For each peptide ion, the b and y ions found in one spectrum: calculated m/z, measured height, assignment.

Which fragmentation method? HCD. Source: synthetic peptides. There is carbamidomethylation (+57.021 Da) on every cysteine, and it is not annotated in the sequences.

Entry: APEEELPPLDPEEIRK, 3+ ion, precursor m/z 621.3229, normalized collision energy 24
MZ = 147.113, intensity = 0.010, label = y1
MZ = 169.097, intensity = 0.100, label = b2
MZ = 298.140, intensity = 0.070, label = b3
MZ = 303.214, intensity = 0.010, label = y2
MZ = 386.222, intensity = 1.000, label = y6^2
MZ = 416.298, intensity = 0.020, label = y3
MZ = 427.182, intensity = 0.060, label = b4
MZ = 443.735, intensity = 0.120, label = y7^2
MZ = 545.341, intensity = 0.050, label = y4
MZ = 548.803, intensity = 0.050, label = y9^2
MZ = 556.225, intensity = 0.080, label = b5
MZ = 597.330, intensity = 0.890, label = y10^2
MZ = 653.872, intensity = 0.160, label = y11^2
MZ = 669.309, intensity = 0.400, label = b6
MZ = 674.383, intensity = 0.060, label = y5
MZ = 718.393, intensity = 0.070, label = y12^2
MZ = 766.362, intensity = 0.130, label = b7
MZ = 771.436, intensity = 0.450, label = y6
MZ = 782.914, intensity = 0.140, label = y13^2
MZ = 847.436, intensity = 0.220, label = y14^2
MZ = 886.463, intensity = 0.160, label = y7
MZ = 976.499, intensity = 0.050, label = b9
MZ = 999.547, intensity = 0.050, label = y8
MZ = 1091.526, intensity = 0.160, label = b10
MZ = 1096.600, intensity = 0.070, label = y9
MZ = 1193.652, intensity = 0.060, label = y10

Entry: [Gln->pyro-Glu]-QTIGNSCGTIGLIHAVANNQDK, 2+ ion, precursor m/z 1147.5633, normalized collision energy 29
MZ = 147.113, intensity = 0.140, label = y1
MZ = 262.140, intensity = 0.190, label = y2
MZ = 326.171, intensity = 0.090, label = b3
MZ = 383.193, intensity = 0.140, label = b4
MZ = 390.198, intensity = 0.130, label = y3
MZ = 497.235, intensity = 0.310, label = b5
MZ = 504.241, intensity = 0.210, label = y4
MZ = 584.267, intensity = 0.610, label = b6
MZ = 618.284, intensity = 0.410, label = y5
MZ = 640.341, intensity = 0.040, label = y12^2
MZ = 689.321, intensity = 0.960, label = y6
MZ = 696.883, intensity = 0.070, label = y13^2
MZ = 744.298, intensity = 0.070, label = b7
MZ = 775.918, intensity = 0.160, label = y15^2
MZ = 788.390, intensity = 0.420, label = y7
MZ = 801.320, intensity = 0.070, label = b8
MZ = 855.933, intensity = 0.120, label = y16^2
MZ = 859.427, intensity = 0.640, label = y8
MZ = 899.449, intensity = 0.320, label = y17^2
MZ = 902.367, intensity = 0.140, label = b9
MZ = 956.471, intensity = 0.100, label = y18^2
MZ = 984.981, intensity = 0.300, label = y19^2
MZ = 996.486, intensity = 0.980, label = y9
MZ = 1015.451, intensity = 0.040, label = b10
MZ = 1041.523, intensity = 0.120, label = y20^2
MZ = 1072.473, intensity = 0.130, label = b11
MZ = 1109.570, intensity = 0.450, label = y10
MZ = 1185.557, intensity = 0.070, label = b12
MZ = 1222.654, intensity = 0.140, label = y11
MZ = 1279.675, intensity = 1.000, label = y12
MZ = 1392.759, intensity = 0.250, label = y13
MZ = 1435.700, intensity = 0.260, label = b14
MZ = 1493.807, intensity = 0.090, label = y14
MZ = 1506.737, intensity = 0.180, label = b15
MZ = 1550.828, intensity = 0.240, label = y15
MZ = 1605.805, intensity = 0.260, label = b16
MZ = 1676.842, intensity = 0.120, label = b17
MZ = 1710.859, intensity = 0.100, label = y16
MZ = 1790.885, intensity = 0.080, label = b18
MZ = 1797.891, intensity = 0.070, label = y17

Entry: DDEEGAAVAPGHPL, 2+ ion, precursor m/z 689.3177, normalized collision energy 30
MZ = 132.102, intensity = 0.050, label = y1
MZ = 229.155, intensity = 0.150, label = y2
MZ = 231.061, intensity = 0.290, label = b2
MZ = 360.104, intensity = 0.210, label = b3
MZ = 366.214, intensity = 0.120, label = y3
MZ = 489.146, intensity = 0.070, label = b4
MZ = 520.288, intensity = 1.000, label = y5
MZ = 546.168, intensity = 0.040, label = b5
MZ = 591.325, intensity = 0.720, label = y6
MZ = 617.205, intensity = 0.140, label = b6
MZ = 688.242, intensity = 0.170, label = b7
MZ = 690.393, intensity = 0.270, label = y7
MZ = 761.430, intensity = 0.350, label = y8
MZ = 787.310, intensity = 0.040, label = b8
MZ = 832.468, intensity = 0.130, label = y9
MZ = 889.489, intensity = 0.310, label = y10
MZ = 1018.532, intensity = 0.100, label = y11

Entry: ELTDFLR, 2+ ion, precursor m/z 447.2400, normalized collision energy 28
MZ = 175.119, intensity = 0.240, label = y1
MZ = 243.134, intensity = 0.090, label = b2
MZ = 288.203, intensity = 0.300, label = y2
MZ = 326.177, intensity = 0.290, label = y5^2
MZ = 382.719, intensity = 0.010, label = y6^2
MZ = 435.271, intensity = 0.650, label = y3
MZ = 550.298, intensity = 0.650, label = y4
MZ = 651.346, intensity = 1.000, label = y5
MZ = 764.430, intensity = 0.030, label = y6

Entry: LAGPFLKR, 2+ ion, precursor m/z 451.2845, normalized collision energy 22
MZ = 175.119, intensity = 0.050, label = y1
MZ = 185.128, intensity = 0.230, label = b2
MZ = 242.150, intensity = 0.060, label = b3
MZ = 303.214, intensity = 0.020, label = y2
MZ = 330.713, intensity = 0.170, label = y5^2
MZ = 359.224, intensity = 1.000, label = y6^2
MZ = 394.742, intensity = 0.470, label = y7^2
MZ = 416.298, intensity = 0.030, label = y3
MZ = 563.366, intensity = 0.040, label = y4
MZ = 599.355, intensity = 0.030, label = b6
MZ = 660.419, intensity = 0.130, label = y5
MZ = 717.441, intensity = 0.450, label = y6
MZ = 788.478, intensity = 0.190, label = y7

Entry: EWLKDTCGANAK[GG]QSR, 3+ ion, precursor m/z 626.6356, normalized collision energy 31
MZ = 175.119, intensity = 0.210, label = y1
MZ = 262.151, intensity = 0.440, label = y2
MZ = 316.129, intensity = 0.420, label = b2
MZ = 316.677, intensity = 0.100, label = y4^2
MZ = 352.196, intensity = 0.390, label = y5^2
MZ = 390.210, intensity = 0.870, label = y3
MZ = 409.217, intensity = 0.310, label = y6^2
MZ = 429.213, intensity = 0.090, label = b3
MZ = 444.736, intensity = 0.100, label = y7^2
MZ = 531.240, intensity = 0.050, label = b9^2
MZ = 553.262, intensity = 0.100, label = y9^2
MZ = 623.780, intensity = 0.050, label = b11^2
MZ = 632.347, intensity = 0.960, label = y4
MZ = 661.299, intensity = 0.170, label = y11^2
MZ = 672.335, intensity = 0.060, label = b5
MZ = 703.385, intensity = 0.820, label = y5
MZ = 725.347, intensity = 0.730, label = y12^2
MZ = 773.383, intensity = 0.320, label = b6
MZ = 781.889, intensity = 0.950, label = y13^2
MZ = 817.427, intensity = 1.000, label = y6
MZ = 874.928, intensity = 0.080, label = y14^2
MZ = 888.465, intensity = 0.160, label = y7
MZ = 933.413, intensity = 0.060, label = b7
MZ = 945.486, intensity = 0.320, label = y8
MZ = 990.435, intensity = 0.120, label = b8
MZ = 1061.472, intensity = 0.220, label = b9
MZ = 1105.517, intensity = 0.060, label = y9
MZ = 1246.552, intensity = 0.060, label = b11
MZ = 1321.591, intensity = 0.080, label = y11

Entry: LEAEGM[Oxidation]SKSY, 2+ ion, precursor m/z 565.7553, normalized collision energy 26
MZ = 182.081, intensity = 0.090, label = y1
MZ = 243.134, intensity = 0.640, label = b2
MZ = 269.113, intensity = 0.130, label = y2
MZ = 314.171, intensity = 0.140, label = b3
MZ = 397.208, intensity = 0.030, label = y3
MZ = 431.702, intensity = 0.020, label = b8^2
MZ = 443.214, intensity = 0.070, label = b4
MZ = 444.692, intensity = 0.120, label = y8^2
MZ = 475.218, intensity = 0.050, label = b9^2
MZ = 484.240, intensity = 0.060, label = y4
MZ = 509.213, intensity = 0.040, label = y9^2
MZ = 631.276, intensity = 0.030, label = y5
MZ = 647.271, intensity = 0.020, label = b6
MZ = 688.297, intensity = 0.280, label = y6
MZ = 734.303, intensity = 0.020, label = b7
MZ = 817.340, intensity = 0.200, label = y7
MZ = 862.398, intensity = 0.100, label = b8
MZ = 888.377, intensity = 1.000, label = y8
MZ = 949.430, intensity = 0.080, label = b9
MZ = 1017.419, intensity = 0.160, label = y9

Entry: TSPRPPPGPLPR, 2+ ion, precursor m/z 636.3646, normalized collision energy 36
MZ = 175.119, intensity = 0.100, label = y1
MZ = 189.087, intensity = 0.050, label = b2
MZ = 272.172, intensity = 0.080, label = y2
MZ = 318.695, intensity = 0.020, label = y6^2
MZ = 367.221, intensity = 0.120, label = y7^2
MZ = 395.714, intensity = 0.020, label = b8^2
MZ = 415.748, intensity = 0.330, label = y8^2
MZ = 442.241, intensity = 0.340, label = b4
MZ = 444.240, intensity = 0.020, label = b9^2
MZ = 482.309, intensity = 0.020, label = y4
MZ = 500.782, intensity = 0.020, label = b10^2
MZ = 539.330, intensity = 0.020, label = y5
MZ = 542.325, intensity = 0.170, label = y10^2
MZ = 585.841, intensity = 0.050, label = y11^2
MZ = 733.436, intensity = 0.120, label = y7
MZ = 790.421, intensity = 0.190, label = b8
MZ = 830.488, intensity = 1.000, label = y8
MZ = 887.473, intensity = 0.010, label = b9
MZ = 1000.557, intensity = 0.240, label = b10
MZ = 1097.610, intensity = 0.040, label = b11

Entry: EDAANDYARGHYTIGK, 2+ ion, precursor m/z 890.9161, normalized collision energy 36
MZ = 147.113, intensity = 0.110, label = y1
MZ = 204.134, intensity = 1.000, label = y2
MZ = 245.077, intensity = 0.340, label = b2
MZ = 316.114, intensity = 0.360, label = b3
MZ = 317.218, intensity = 0.370, label = y3
MZ = 387.151, intensity = 0.080, label = b4
MZ = 418.266, intensity = 0.360, label = y4
MZ = 581.329, intensity = 0.090, label = y5
MZ = 600.755, intensity = 0.310, label = b11^2
MZ = 682.287, intensity = 0.280, label = b12^2
MZ = 732.811, intensity = 0.190, label = b13^2
MZ = 768.881, intensity = 0.090, label = y14^2
MZ = 1063.444, intensity = 0.090, label = b10
MZ = 1165.611, intensity = 0.200, label = y10
MZ = 1200.503, intensity = 0.360, label = b11
MZ = 1280.638, intensity = 0.060, label = y11
MZ = 1394.681, intensity = 0.090, label = y12